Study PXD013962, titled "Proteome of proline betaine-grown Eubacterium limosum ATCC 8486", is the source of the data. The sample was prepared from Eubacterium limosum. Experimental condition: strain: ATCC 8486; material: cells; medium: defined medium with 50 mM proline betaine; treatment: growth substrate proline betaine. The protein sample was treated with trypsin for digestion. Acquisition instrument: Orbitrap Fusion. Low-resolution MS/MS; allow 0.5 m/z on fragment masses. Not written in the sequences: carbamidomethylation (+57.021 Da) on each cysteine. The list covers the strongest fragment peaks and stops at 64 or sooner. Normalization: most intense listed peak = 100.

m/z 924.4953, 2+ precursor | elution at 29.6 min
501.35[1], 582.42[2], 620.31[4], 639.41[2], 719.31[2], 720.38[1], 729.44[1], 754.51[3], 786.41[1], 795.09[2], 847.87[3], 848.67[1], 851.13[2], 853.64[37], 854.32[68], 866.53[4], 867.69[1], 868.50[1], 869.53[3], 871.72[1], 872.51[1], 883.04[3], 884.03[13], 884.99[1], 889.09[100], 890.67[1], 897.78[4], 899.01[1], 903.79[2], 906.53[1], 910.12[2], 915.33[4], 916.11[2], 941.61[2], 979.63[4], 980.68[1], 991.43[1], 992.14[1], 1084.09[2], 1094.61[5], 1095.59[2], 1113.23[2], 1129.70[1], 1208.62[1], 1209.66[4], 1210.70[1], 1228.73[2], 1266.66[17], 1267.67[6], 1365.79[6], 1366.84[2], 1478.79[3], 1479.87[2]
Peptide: KIQLVGDDLFVTNTER
P(correct): 0.99
Other candidates: none
Molecular formula: C81H134N22O27
Calculated mass: 1846.9789 Da
Mass error: -1.5 ppm
Matched intensity: 22%
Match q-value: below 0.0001
From protein: Enolase (eno, A0ABT5UN85)
Species: Eubacterium limosum
Residues the ladder does not order: K1-Q3, T12-R16
What each peak is: {"582.42": "b5", "620.31": "y5", "719.31": "y6", "720.38": "y6 13C", "754.51": "b7", "795.09": "y14-H2O++", "866.53": "y7", "867.69": "y7 13C", "869.53": "b8", "979.63": "y8", "980.68": "y8 13C", "1094.61": "y9", "1095.59": "y9 13C", "1129.70": "b10", "1209.66": "y10", "1228.73": "b11", "1266.66": "y11", "1267.67": "y11 13C", "1365.79": "y12", "1366.84": "y12 13C", "1478.79": "y13", "1479.87": "y13 13C"}